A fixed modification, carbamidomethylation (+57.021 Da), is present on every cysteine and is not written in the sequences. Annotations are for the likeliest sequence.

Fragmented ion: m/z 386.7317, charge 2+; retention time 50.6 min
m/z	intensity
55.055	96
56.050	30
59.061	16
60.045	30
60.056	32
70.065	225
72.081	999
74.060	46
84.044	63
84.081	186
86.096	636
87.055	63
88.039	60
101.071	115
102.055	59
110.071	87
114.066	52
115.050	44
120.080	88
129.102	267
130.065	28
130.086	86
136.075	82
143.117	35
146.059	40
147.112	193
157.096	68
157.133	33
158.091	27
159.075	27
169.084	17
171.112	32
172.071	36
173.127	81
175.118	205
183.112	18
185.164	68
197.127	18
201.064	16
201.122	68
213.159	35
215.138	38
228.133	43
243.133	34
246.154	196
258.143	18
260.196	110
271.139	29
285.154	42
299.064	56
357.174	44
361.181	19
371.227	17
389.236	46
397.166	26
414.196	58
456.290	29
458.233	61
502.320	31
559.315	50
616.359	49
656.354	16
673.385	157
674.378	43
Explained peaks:
147.112	y_1
260.196	y_2
389.236	y_3
502.320	y_4
616.359	y_5
673.385	y_6
157.096	b_2
271.139	b_3
130.086	y_1-NH3
371.227	y_3-H2O
656.354	y_6-NH3
129.102	a_2
172.071	internal-GN
215.138	internal-IE-CO
228.133	internal-NI
243.133	internal-IE
285.154	internal-GNI
357.174	internal-NIE
414.196	internal-GNIE
72.081	imm. V
84.044	imm. E-H2O
84.081	imm. K-NH3
86.096	imm. L/I
87.055	imm. N
102.055	imm. E
Potential peptides: {"VGNIEIK": "99%"}
Chemical formula: C34H61N9O11
Calculated mass: 771.4491 Da
Precursor mass error: -0.3 ppm
Matched intensity: 60%
Backbone bonds with an ion: 6 of 6
Neutral mass: 771.449 Da

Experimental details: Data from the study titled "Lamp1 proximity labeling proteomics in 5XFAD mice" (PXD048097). The sample was taken from Mus musculus. Conditions of this sample: treatment: proximity labeling with Lamp1 bait. The digesting enzyme was trypsin. Instrument: Q Exactive; fragmentation: HCD.